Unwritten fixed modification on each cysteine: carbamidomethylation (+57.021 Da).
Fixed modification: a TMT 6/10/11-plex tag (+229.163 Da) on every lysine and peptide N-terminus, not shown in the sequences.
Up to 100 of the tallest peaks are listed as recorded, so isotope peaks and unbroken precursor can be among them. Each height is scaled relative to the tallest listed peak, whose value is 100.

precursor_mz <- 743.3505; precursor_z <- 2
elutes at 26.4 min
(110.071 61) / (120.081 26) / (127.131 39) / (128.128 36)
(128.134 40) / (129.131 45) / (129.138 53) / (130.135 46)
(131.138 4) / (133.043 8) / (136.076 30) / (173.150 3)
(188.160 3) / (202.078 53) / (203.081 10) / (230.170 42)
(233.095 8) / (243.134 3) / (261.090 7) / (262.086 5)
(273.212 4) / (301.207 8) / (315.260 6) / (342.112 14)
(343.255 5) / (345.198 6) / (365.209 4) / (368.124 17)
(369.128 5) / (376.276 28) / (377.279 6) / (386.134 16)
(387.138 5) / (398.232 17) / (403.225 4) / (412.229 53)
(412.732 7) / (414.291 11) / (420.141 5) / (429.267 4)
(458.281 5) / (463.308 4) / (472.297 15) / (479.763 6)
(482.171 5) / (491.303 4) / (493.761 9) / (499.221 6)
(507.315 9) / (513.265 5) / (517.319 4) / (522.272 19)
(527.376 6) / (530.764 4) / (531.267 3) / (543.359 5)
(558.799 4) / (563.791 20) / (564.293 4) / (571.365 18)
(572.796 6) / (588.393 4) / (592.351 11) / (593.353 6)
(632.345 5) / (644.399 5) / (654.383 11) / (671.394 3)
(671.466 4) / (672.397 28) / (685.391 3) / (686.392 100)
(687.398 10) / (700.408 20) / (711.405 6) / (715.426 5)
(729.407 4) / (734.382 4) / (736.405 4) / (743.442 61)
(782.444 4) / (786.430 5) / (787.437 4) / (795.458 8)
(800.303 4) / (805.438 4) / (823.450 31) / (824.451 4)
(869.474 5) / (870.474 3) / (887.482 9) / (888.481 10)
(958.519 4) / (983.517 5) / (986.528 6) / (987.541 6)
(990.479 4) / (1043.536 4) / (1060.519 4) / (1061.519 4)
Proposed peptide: IEVDHYGTCY
Match confidence: near certain
Close rivals: none in contention
PTMs: only the fixed ones | Molecular formula: C63[13C]4H97N14[15N]O21S | Calculated monoisotopic mass: 1484.6809 Da | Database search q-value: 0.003 | Measured neutral mass: 1484.686 Da | Termini: one end was not made by the enzyme | Stretches of unproven order: C9-Y10
Peaks accounted for:
342.11 → y2
800.30 → y6
343.26 → b1
472.30 → b2
571.37 → b3
686.39 → b4
823.45 → b5
412.23 → b5++
493.76 → b6++
1043.54 → b7
522.27 → b7++
572.80 → b8++
482.17 → y4-H2O
805.44 → b5-H2O
403.23 → b5-H2O++
513.27 → b7-H2O++
563.79 → b8-H2O++
315.26 → a1
795.46 → a5
262.09 → int TC
110.07 → H immonium
133.04 → C(cam) immonium
136.08 → Y immonium
230.17 → tag ion
127.13 → tag reporter
128.13 → tag reporter
128.13 → tag reporter
129.13 → tag reporter
129.14 → tag reporter
130.14 → tag reporter
131.14 → tag reporter
412.73 → b5++ isotope
564.29 → b8-H2O++ isotope
687.40 → b4 isotope
824.45 → b5 isotope

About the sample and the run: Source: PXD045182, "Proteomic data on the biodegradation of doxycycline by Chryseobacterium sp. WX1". Organism: Chryseobacterium sp. P567. Sample conditions: strain: WX1; material: cells; time: 24 h; medium: doxycycline degradation medium. Proteins were proteolysed with trypsin. Spectra were acquired by HCD fragmentation; the instrument was Orbitrap Exploris 480.